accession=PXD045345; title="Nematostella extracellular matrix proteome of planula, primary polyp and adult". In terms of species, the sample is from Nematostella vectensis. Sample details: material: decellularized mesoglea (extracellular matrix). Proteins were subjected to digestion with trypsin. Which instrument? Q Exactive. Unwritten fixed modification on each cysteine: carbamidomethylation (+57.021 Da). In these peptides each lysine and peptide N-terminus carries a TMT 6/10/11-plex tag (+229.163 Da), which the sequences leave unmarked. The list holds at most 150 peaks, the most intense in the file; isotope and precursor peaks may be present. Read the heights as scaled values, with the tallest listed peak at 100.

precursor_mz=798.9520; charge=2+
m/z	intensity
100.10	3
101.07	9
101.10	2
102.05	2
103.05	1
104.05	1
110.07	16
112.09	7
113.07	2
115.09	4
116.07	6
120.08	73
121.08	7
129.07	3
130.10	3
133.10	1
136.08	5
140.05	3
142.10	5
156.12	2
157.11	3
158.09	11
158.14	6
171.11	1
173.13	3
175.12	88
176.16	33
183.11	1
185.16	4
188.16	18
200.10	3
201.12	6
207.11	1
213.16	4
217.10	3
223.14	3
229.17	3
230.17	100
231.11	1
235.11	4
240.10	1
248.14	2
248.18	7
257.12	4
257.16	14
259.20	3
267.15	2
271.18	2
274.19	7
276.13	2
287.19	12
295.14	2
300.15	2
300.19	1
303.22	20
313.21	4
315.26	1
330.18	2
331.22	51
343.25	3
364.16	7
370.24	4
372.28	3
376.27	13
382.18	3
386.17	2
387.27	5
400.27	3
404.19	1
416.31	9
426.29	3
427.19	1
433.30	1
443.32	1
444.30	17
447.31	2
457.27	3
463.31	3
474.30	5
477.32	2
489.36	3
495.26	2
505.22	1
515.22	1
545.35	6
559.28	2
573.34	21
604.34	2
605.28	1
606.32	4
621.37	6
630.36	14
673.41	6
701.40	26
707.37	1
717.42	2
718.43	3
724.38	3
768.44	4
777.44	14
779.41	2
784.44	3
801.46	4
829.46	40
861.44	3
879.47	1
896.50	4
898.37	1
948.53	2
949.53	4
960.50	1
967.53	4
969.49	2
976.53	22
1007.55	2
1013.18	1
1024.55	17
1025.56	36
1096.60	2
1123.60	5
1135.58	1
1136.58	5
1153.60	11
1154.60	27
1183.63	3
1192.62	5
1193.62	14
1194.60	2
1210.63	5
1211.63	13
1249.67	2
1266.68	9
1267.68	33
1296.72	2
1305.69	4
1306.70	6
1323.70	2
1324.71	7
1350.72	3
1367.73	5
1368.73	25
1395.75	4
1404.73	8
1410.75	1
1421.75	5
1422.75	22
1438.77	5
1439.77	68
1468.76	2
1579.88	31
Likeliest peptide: TIEGAQFFSLVR, probability 99%
Modified residues: only the fixed ones
Molecular formula: C71[13C]4H118N17[15N]O20
Error: +1.3 ppm
Share of listed intensity explained: 55%
Source protein: Calsequestrin (NEMVEDRAFT_v1g219307, A7SY15)
Species: Nematostella vectensis
Measured neutral mass: 1595.889 Da
Marked peaks: 101.07 immonium Q, 102.05 immonium E, 112.09 immonium R-17, 120.08 immonium F, 121.08 immonium F M+1, 129.07 int(GA), 157.11 y1-18, 158.09 y1-17, 173.13 int(SL-28), 175.12 y1, 183.11 int(SL-18), 185.16 int(LV-28), 200.10 int(AQ), 201.12 int(SL), 207.11 int(FS-28), 213.16 int(LV), 217.10 int(FS-18), 230.17 intact tag, 235.11 int(FS), 248.14 int(QF-28), 257.12 int(GAQ), 257.16 y2-17, 267.15 int(FF-28), 274.19 y2, 276.13 int(QF), 295.14 int(FF), 300.15 int(IEG), 300.19 int(SLV), 303.22 a1, 331.22 b1, 364.16 int(FFS-18), 370.24 y3-17, 382.18 int(FFS), 386.17 int(EGAQ), 387.27 y3, 404.19 int(GAQF), 416.31 a2, 426.29 b2-18, 444.30 b2, 457.27 y4-17, 474.30 y4, 495.26 int(FFSL), 545.35 a3, 573.34 b3, 604.34 y5-17, 621.37 y5, 630.36 b4, 673.41 a5, 701.40 b5, 768.44 y6, 801.46 a6, 829.46 b6, 879.47 y7-17, 896.50 y7, 948.53 a7, 967.53 y8, 976.53 b7, 1024.55 y9, 1123.60 b8, 1135.58 y10-18, 1153.60 y10, 1192.62 b9-18, 1210.63 b9, 1266.68 y11, 1323.70 b10